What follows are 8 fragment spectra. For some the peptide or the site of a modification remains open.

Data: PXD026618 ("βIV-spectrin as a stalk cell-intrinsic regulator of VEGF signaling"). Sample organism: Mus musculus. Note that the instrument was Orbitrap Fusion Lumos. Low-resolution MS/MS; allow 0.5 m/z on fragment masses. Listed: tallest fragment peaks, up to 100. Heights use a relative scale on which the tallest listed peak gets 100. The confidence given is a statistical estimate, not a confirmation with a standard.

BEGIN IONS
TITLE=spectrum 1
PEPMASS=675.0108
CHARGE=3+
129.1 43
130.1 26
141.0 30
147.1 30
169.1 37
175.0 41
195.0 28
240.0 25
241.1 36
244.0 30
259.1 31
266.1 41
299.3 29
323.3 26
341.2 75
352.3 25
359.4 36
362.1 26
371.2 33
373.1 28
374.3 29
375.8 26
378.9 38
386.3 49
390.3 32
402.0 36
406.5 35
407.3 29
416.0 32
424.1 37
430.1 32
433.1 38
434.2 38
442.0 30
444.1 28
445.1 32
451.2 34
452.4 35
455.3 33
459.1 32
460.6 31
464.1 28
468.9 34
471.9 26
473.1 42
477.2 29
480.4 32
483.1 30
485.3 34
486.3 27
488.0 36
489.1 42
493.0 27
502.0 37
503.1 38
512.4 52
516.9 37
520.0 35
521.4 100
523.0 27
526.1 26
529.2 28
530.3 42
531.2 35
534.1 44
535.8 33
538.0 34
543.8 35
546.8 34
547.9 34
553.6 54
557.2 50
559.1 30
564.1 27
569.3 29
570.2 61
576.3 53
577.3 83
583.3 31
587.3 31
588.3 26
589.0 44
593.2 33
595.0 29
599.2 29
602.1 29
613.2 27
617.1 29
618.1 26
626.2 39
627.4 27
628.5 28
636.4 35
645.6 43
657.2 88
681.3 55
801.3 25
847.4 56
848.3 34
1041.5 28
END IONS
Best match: APAPPPPQQPPPS[+79.9663]PVVPNR
Assignment confidence: 99%
Explained intensity: 13%
Explained peaks: {"y1+": 175.0, "y3+": 386.3, "y4+": 485.3, "y6+": 681.3, "y10++": 570.2, "b2+": 169.1, "b3+": 240.0, "b5+": 434.2, "y7-H3PO4++": 375.8, "y8-H3PO4+": 847.4, "y10-H3PO4+": 1041.5, "a2+": 141.0}

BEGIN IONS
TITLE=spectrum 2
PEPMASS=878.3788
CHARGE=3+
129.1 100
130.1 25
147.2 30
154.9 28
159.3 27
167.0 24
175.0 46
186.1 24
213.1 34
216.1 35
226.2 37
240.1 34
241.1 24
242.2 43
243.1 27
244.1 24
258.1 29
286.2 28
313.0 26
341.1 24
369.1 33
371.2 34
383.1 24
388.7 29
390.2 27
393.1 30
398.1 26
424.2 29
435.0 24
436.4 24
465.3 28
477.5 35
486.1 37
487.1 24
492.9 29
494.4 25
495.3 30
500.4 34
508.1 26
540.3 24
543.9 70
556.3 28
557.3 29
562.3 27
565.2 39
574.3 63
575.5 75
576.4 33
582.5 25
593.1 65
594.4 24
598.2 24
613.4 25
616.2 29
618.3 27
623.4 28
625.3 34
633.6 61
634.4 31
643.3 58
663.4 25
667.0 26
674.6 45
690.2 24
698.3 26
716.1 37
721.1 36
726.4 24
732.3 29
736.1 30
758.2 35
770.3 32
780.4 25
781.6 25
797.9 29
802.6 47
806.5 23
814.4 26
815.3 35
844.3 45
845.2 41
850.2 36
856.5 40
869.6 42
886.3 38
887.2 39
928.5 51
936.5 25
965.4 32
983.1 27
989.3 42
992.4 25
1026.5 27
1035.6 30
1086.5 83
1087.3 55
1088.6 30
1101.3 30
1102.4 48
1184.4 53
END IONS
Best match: unidentified

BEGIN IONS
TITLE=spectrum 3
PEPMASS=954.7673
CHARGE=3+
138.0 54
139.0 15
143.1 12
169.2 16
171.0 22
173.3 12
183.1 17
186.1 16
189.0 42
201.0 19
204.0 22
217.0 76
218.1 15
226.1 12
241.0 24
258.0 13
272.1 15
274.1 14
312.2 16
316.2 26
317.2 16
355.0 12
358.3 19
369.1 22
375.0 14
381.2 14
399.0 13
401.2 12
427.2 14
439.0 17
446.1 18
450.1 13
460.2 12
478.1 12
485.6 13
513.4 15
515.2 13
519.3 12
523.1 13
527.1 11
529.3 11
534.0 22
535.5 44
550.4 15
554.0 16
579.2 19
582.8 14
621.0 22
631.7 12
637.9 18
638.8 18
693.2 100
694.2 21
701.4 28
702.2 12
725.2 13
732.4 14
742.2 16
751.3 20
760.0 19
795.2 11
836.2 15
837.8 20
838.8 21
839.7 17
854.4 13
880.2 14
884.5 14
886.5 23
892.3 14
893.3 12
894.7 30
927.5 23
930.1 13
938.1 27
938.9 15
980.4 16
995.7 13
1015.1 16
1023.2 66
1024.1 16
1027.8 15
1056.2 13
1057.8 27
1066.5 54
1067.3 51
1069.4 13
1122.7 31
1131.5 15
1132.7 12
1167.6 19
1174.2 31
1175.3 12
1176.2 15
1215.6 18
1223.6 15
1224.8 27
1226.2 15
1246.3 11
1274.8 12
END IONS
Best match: SEVTSQSGLSNSSDSLDSSTRPPS[+79.9663]VTR as its M+1 isotope
Assignment confidence: 35%
Competing matches: SEVTSQSGLSNSSDSLDSSTRPPSVT[+79.9663]R as its M+1 isotope, 35%; SEVTSQSGLSNSSDSLDSS[+79.9663]TRPPSVTR as its M+1 isotope, 10%; SEVTSQSGLSNSSDSLDS[+79.9663]STRPPSVTR as its M+1 isotope, 10%
The fragments leave the site open.
Explained peaks, taking the likeliest candidate: {"y3+": 375.0, "y7+": 892.3, "y10+": 1167.6, "y13++": 742.2, "y16++": 886.5, "b2+": 217.0, "b3+": 316.2, "y10-H3PO4++": 535.5, "y13-H3PO4++": 693.2, "y20-H3PO4++": 1023.2, "y21-H3PO4++": 1066.5, "y23-H3PO4++": 1174.2, "a2+": 189.0}

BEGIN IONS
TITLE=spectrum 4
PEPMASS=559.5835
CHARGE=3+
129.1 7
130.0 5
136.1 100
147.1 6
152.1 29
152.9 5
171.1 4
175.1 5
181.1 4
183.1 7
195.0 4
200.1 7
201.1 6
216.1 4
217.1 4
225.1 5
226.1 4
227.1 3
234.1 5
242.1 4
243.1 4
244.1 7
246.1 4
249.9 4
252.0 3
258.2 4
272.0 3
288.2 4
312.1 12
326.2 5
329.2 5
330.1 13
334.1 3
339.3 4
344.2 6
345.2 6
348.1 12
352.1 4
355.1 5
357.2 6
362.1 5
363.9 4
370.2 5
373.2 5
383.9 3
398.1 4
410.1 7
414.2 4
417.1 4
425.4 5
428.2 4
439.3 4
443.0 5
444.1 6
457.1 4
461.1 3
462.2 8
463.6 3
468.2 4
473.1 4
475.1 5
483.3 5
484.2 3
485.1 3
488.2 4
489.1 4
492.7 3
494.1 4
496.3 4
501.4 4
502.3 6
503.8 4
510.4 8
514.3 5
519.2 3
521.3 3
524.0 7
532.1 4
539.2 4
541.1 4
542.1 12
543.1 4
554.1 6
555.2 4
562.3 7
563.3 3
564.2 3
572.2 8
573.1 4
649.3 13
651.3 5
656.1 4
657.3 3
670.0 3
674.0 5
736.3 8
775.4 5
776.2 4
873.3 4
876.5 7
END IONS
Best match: AQS[+79.9663]TDSLGTSSSLQSK
Assignment confidence: 40%
Competing matches: AQSTDSLGT[+79.9663]SSSLQSK, 25%; AQSTDS[+79.9663]LGTSSSLQSK, 15%; AQST[+79.9663]DSLGTSSSLQSK, 15%
The fragments leave the site open.
Explained peaks, taking the likeliest candidate: {"y1+": 147.1, "y3+": 362.1, "y5+": 562.3, "y6+": 649.3, "y7+": 736.3, "b2+": 200.1, "b4+": 468.2, "b6-H3PO4+": 572.2, "b6-H3PO4+ 13C": 573.1}

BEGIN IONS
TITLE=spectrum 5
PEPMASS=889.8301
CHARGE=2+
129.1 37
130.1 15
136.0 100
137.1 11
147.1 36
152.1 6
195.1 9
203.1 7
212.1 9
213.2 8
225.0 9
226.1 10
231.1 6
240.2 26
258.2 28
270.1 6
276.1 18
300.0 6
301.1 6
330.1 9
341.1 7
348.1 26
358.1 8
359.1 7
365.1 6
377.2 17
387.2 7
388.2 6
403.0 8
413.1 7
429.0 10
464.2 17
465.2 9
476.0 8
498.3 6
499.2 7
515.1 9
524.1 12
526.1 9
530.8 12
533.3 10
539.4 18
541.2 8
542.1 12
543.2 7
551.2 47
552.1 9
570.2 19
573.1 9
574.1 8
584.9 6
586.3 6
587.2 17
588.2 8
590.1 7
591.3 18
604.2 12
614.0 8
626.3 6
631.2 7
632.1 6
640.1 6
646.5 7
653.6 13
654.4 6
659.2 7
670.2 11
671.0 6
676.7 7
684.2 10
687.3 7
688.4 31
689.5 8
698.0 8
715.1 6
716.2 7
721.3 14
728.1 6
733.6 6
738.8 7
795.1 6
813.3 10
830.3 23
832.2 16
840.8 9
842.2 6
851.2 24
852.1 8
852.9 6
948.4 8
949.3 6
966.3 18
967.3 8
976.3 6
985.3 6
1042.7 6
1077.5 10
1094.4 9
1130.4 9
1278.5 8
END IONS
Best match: [-17.0265]-QQYS[+79.9663]DQDYHSSTEK
Assignment confidence: 99%
Explained intensity: 49%
Explained peaks: {"y1+": 147.1, "y2+": 276.1, "y3+": 377.2, "y4+": 464.2, "y5+": 551.2, "y6+": 688.4, "y8+": 966.3, "y9+": 1094.4, "b2+": 240.2, "b4+": 570.2, "b6+": 813.3, "y1-H2O+": 129.1, "y2-H2O+": 258.2, "y5-H2O+": 533.3, "y8-H2O+": 948.4, "y9-NH3+": 1077.5, "y11-H3PO4+": 1278.5, "y12-H3PO4++": 721.3, "b5-H3PO4+": 587.2, "b6-H3PO4+": 715.1, "b7-H3PO4+": 830.3, "b9-H3PO4+": 1130.4, "a2+": 212.1, "a4+": 542.1, "prec-H3PO4++": 840.8, "imm(Y)": 136.0, "b5-H3PO4+ 13C": 588.2, "y6+ 13C": 689.5, "y8+ 13C": 967.3}

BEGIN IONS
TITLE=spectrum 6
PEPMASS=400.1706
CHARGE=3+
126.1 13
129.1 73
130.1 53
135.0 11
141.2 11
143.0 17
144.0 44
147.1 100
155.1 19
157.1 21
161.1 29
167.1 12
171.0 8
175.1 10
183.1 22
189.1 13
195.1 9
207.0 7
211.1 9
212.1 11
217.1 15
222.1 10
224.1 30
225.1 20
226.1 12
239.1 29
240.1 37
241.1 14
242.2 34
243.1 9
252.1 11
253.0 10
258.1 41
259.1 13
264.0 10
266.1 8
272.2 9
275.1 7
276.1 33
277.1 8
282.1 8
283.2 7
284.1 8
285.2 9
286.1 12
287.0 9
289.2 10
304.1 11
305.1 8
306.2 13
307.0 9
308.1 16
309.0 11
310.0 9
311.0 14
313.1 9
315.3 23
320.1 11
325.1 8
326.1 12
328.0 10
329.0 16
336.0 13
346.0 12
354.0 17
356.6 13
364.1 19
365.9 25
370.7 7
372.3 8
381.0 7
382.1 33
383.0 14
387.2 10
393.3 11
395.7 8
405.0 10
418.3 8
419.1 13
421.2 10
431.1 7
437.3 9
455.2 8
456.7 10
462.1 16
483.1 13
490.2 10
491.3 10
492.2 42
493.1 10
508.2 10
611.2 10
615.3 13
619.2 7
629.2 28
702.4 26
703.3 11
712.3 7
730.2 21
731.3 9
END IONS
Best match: TSSLT[+79.9663]HSEEK
Assignment confidence: 75%
Competing matches: TSS[+79.9663]LTHSEEK, 15%
The fragments leave the site open.
Explained peaks, taking the likeliest candidate: {"y1+": 147.1, "y4+": 492.2, "y5+": 629.2, "y5++": 315.3, "b2+": 189.1, "y1-H2O+": 129.1, "y6-H3PO4+": 712.3, "a2+": 161.1, "b3-H2O+ or y2-H2O+": 258.1, "y2+ or b3+": 276.1, "y4+ 13C": 493.1}

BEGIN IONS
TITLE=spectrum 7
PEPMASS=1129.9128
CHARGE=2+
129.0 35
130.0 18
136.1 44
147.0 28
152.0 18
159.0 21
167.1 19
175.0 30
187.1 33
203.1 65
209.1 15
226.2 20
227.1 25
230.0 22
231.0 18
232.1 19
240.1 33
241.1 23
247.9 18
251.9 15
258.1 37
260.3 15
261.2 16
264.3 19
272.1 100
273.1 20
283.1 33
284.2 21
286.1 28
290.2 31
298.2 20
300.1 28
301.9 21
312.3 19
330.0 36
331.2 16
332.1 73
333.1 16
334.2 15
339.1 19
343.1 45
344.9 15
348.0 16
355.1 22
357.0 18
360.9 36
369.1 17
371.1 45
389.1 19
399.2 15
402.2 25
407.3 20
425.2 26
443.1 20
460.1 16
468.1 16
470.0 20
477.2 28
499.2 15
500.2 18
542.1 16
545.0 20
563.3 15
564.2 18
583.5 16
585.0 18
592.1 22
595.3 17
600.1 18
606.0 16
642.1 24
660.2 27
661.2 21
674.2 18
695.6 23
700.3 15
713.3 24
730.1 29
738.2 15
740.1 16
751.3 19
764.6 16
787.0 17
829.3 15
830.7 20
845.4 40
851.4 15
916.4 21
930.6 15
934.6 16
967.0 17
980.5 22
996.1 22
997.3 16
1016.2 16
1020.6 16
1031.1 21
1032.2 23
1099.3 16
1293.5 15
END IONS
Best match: MASVVPGQFDDADS[+79.9663]S[+79.9663]DSENK
Assignment confidence: 75%
Competing matches: MAS[+79.9663]VVPGQFDDADSS[+79.9663]DSENK, 15%; MAS[+79.9663]VVPGQFDDADS[+79.9663]SDSENK, 5%
The fragments leave the site open.
Explained peaks, taking the likeliest candidate: {"y1+": 147.0, "y2+": 261.2, "y4+": 477.2, "y5+": 592.1, "b2+": 203.1, "b3+": 290.2, "b4+": 389.1, "y1-H2O+": 129.0, "b3-H2O+": 272.1, "b4-H2O+": 371.1, "a2+": 175.0, "y4-NH3+ or a5+": 460.1}

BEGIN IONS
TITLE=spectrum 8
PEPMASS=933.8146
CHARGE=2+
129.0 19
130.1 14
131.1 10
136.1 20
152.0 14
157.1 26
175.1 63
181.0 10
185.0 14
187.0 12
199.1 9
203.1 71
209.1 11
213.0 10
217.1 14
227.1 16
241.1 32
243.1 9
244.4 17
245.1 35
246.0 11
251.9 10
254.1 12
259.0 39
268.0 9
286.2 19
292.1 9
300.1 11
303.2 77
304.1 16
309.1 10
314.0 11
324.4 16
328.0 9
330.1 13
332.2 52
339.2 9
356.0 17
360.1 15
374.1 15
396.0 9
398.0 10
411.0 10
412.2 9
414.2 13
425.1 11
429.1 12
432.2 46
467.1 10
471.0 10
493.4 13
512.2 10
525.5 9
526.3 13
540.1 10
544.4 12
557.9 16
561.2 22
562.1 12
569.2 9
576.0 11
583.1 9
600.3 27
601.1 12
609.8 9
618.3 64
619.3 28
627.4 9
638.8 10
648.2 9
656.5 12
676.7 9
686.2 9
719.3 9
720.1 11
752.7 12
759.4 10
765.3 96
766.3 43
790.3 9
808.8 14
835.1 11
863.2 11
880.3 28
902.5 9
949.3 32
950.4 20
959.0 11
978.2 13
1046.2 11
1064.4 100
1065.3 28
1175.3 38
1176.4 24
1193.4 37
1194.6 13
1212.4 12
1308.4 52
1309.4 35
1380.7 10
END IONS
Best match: SDEEDEDS[+79.9663]DFGEEQR
Assignment confidence: 99%
Explained intensity: 51%
Explained peaks: {"y2+": 303.2, "y3+": 432.2, "y4+": 561.2, "y5+": 618.3, "y6+": 765.3, "y7+": 880.3, "b2+": 203.1, "b3+": 332.2, "b5+": 576.0, "y1-H2O+": 157.1, "y3-H2O+": 414.2, "y5-H2O+": 600.3, "y8-H3PO4+": 949.3, "y9-H3PO4+": 1064.4, "y10-H3PO4+": 1193.4, "y11-H3PO4+": 1308.4, "b2-H2O+": 185.0, "b3-H2O+": 314.0, "y1+ or a2+": 175.1, "y5-H2O+ 13C": 601.1, "y5+ 13C": 619.3, "y6+ 13C": 766.3, "y8-H3PO4+ 13C": 950.4, "y9-H3PO4+ 13C": 1065.3, "y11-H3PO4+ 13C": 1309.4}